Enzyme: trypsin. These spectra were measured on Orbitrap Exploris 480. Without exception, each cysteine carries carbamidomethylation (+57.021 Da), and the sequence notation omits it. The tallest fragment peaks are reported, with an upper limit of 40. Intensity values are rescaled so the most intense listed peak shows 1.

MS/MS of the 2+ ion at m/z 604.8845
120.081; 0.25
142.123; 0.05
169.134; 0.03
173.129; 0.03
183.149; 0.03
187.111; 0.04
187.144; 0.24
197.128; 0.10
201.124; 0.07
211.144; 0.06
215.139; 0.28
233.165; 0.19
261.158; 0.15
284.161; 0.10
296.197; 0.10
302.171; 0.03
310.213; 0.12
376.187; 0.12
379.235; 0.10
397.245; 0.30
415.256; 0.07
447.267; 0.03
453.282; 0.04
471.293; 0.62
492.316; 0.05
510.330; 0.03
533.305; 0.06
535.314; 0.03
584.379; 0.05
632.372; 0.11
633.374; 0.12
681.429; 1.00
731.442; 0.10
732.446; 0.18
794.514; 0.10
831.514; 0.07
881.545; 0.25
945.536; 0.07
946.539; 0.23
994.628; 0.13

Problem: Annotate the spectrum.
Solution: [(261.158, "y3 +GGK"), (471.293, "y5 +PL"), (584.379, "y6 +L"), (681.429, "y7 +P"), (794.514, "y8 +I"), (881.545, "y9 +S"), (994.628, "y10 +I"), (215.139, "b2 +LT"), (415.256, "b4 +IS"), (187.111, "y2-NH3"), (197.128, "b2-H2O"), (310.213, "b3-H2O"), (397.245, "b4-H2O"), (510.330, "b5-H2O"), (187.144, "a2"), (173.129, "int(IS-CO)"), (183.149, "int(IP-CO)"), (201.124, "int(IS)"), (211.144, "int(IP)"), (284.161, "int(TIS-H2O)"), (302.171, "int(TIS)")]

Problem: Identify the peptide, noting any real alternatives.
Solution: LTISIPLPLGGK - very high, 99%
Further peaks fit a co-eluting peptide: FLDVVVSALSR [z=2] - b3 376.187, y5 533.305, y6 632.372, y7 731.442, y9 945.536